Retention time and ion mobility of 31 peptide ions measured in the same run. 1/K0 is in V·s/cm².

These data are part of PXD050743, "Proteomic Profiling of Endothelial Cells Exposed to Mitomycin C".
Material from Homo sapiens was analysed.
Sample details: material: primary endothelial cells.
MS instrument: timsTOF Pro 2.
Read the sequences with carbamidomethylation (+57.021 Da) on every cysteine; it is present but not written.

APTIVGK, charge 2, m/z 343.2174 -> 1/K0 0.702, RT 10.3 min
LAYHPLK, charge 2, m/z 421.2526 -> 1/K0 0.793, RT 11.9 min
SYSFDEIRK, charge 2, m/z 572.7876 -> 1/K0 0.879, RT 17.6 min
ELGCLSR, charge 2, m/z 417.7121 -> 1/K0 0.769, RT 12.8 min
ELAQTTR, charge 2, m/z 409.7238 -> 1/K0 0.756, RT 6.4 min
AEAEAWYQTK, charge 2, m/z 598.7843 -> 1/K0 0.896, RT 17.1 min
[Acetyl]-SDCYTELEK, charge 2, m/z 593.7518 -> 1/K0 0.893, RT 20.0 min
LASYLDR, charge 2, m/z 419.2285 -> 1/K0 0.772, RT 15.5 min
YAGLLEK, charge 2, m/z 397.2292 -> 1/K0 0.746, RT 17.7 min
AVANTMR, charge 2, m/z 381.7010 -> 1/K0 0.725, RT 6.7 min
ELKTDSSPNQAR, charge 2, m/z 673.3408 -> 1/K0 0.937, RT 6.4 min
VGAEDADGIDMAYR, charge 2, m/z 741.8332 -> 1/K0 0.970, RT 24.5 min
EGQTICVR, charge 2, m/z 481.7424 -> 1/K0 0.797, RT 10.9 min
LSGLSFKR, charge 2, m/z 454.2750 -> 1/K0 0.819, RT 17.7 min
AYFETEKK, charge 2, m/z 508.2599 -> 1/K0 0.843, RT 9.0 min
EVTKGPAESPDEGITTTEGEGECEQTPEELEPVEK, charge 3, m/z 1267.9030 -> 1/K0 1.089, RT 28.4 min
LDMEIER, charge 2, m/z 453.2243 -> 1/K0 0.776, RT 20.7 min
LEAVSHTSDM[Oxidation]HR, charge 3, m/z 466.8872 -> 1/K0 0.743, RT 6.2 min
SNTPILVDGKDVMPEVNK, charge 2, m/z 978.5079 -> 1/K0 1.142, RT 34.4 min
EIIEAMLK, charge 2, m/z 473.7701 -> 1/K0 0.802, RT 34.4 min
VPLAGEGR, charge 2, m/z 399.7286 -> 1/K0 0.743, RT 10.2 min
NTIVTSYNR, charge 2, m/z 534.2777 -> 1/K0 0.833, RT 12.5 min
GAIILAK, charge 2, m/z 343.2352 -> 1/K0 0.705, RT 18.3 min
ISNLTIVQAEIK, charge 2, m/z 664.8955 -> 1/K0 0.970, RT 37.2 min
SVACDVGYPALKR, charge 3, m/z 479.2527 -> 1/K0 0.788, RT 20.1 min
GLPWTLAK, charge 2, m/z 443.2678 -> 1/K0 0.776, RT 38.2 min
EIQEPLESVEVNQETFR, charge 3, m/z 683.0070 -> 1/K0 0.928, RT 40.1 min
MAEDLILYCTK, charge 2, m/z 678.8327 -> 1/K0 0.956, RT 36.5 min
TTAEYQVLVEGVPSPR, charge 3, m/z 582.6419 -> 1/K0 0.859, RT 39.8 min
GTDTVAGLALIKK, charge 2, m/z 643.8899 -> 1/K0 0.983, RT 30.1 min
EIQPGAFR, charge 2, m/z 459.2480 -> 1/K0 0.764, RT 17.0 min